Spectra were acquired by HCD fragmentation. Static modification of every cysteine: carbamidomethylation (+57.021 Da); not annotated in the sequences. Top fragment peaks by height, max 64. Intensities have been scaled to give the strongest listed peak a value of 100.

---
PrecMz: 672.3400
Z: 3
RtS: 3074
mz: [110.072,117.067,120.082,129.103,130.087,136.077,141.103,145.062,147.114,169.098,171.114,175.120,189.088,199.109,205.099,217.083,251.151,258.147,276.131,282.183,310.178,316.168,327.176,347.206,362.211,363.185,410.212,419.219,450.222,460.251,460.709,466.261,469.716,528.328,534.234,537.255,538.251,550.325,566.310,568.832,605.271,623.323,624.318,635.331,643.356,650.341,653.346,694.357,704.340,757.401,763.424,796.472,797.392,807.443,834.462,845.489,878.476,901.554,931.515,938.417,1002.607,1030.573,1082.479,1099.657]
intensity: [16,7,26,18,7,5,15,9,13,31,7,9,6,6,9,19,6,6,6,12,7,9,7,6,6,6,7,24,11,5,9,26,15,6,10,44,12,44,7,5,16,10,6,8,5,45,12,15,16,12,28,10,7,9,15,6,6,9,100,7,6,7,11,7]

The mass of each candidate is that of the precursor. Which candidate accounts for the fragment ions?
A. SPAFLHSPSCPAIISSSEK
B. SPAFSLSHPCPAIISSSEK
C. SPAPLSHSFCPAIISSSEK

Answer: A, SPAFLHSPSCPAIISSSEK. Matched ions (b and y): 12 for A, 9 for B and 9 for C.

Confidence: 99%
Peak annotations:
y9 931.515
y6 650.341
y5 537.255
PA internal 169.098
y7 763.424
imm. F 120.082
y9^2+ 466.261
b8^2+ 419.219
SE internal 217.083
y1-18 129.103
imm. H 110.072
y8 834.462
PA-28 internal 141.103
y1 147.114
b6 653.346
PAI internal 282.183
y4 450.222
PAF internal 316.168
b6-18 635.331
y1-17 130.087
b8-18^2+ 410.212
b6^2+ 327.176
PAFLH internal 566.310
y2-18 258.147
SE-28 internal 189.088
y3 363.185
LH internal 251.151